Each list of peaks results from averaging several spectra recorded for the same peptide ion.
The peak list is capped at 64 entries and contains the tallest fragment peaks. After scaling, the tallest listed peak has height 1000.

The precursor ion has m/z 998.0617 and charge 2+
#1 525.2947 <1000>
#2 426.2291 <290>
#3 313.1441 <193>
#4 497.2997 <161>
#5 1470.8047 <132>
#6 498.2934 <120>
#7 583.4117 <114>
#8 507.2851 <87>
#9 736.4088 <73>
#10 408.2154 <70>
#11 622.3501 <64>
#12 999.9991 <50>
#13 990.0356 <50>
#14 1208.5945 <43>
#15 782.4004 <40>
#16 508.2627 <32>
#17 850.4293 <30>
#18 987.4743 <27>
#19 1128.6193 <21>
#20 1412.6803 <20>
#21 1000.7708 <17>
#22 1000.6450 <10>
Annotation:
y5: 583.4117
y13: 1470.8047
b3 +PQS: 313.1441
b4 +L: 426.2291
b5 +V: 525.2947
b6 +P: 622.3501
b13: 1412.6803
b4-18: 408.2154
b5-18: 507.2851
b5-17: 508.2627
b12-18: 1208.5945
a5: 497.2997
Plausible peptides:
* PQSLVPSLDTSTWPLLLK [0.90]
Elemental formula: C93H151N21O27 | Calculated mass: 1994.1088 Da | Intensity explained: 83% | Bonds covered: 5 of 17 | Order not fixed by the main ion series: P1-S3, S7-W13, P14-K18

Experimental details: Organism: Zea mays. Acquired with CID fragmentation.